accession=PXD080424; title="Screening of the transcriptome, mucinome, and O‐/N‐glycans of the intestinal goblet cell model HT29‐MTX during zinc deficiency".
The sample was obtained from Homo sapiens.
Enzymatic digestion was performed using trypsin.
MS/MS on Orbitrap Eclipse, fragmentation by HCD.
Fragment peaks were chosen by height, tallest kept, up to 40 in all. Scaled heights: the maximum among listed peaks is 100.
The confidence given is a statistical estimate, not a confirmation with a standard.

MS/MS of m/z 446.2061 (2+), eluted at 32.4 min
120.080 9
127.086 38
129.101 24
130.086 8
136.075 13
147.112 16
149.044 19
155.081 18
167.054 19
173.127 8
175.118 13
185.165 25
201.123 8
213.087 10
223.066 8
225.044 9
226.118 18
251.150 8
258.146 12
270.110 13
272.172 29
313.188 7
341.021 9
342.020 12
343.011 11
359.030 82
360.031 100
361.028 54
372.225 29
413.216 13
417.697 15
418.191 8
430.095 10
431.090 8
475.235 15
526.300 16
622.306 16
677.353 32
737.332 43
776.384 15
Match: GPDFCPQK
Estimated probability: 0.99
PTMs: none | Elemental formula: C39H58N10O12S | Theoretical neutral mass: 890.3956 Da | Mass error: +2.3 ppm | Protein match: Mucin-5AC (MUC5AC, P98088) | Residues: 330-337
What each peak is: y6 = 737.332; a2 = 127.086; y3 = 372.225; y1-H2O = 129.101; b2 = 155.081; y1 = 147.112; y5 = 622.306; y7++ = 417.697; y4 = 475.235; b3 = 270.110; y2-NH3 = 258.146; immonium F = 120.080; y1-NH3 = 130.086